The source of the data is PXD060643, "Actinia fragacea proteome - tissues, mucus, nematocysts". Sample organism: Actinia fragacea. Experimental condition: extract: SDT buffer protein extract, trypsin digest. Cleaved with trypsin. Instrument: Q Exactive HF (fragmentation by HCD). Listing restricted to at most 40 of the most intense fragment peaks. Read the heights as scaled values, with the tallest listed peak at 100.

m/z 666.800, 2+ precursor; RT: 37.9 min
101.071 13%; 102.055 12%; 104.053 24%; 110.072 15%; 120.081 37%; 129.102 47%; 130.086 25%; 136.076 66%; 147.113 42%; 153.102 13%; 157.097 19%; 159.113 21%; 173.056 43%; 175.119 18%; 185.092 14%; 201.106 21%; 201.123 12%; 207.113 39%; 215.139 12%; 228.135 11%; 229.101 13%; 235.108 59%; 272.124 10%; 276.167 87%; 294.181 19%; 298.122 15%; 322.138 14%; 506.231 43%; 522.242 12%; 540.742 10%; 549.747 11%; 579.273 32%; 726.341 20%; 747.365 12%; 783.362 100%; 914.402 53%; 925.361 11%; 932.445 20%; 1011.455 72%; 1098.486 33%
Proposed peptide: YASPMGFTSDTR
Reliability: confident
PTMs: none; Elemental formula: C57H85N15O20S; Calculated monoisotopic mass: 1331.5816 Da; Matched intensity: 68%; Bonds covered: 8 of 11; From protein: Amine oxidase (LOC116308551, A0A6P8J5B0); Residues: 245-256; Neutral mass: 1331.585 Da; Order not fixed by the main ion series: Y1-A2, T8-D10
Identified fragments: 104.05 immonium M; 120.08 immonium F; 136.08 immonium Y; 157.10 int SP-CO; 175.12 y1; 185.09 int SP; 201.11 int PM-CO; 207.11 a2; 229.10 int PM; 235.11 b2; 276.17 y2; 322.14 b3; 506.23 y9^2; 540.74 y10-H2O^2; 549.75 y10^2; 579.27 y5; 726.34 y6; 783.36 y7; 914.40 y8; 1011.46 y9; 1098.49 y10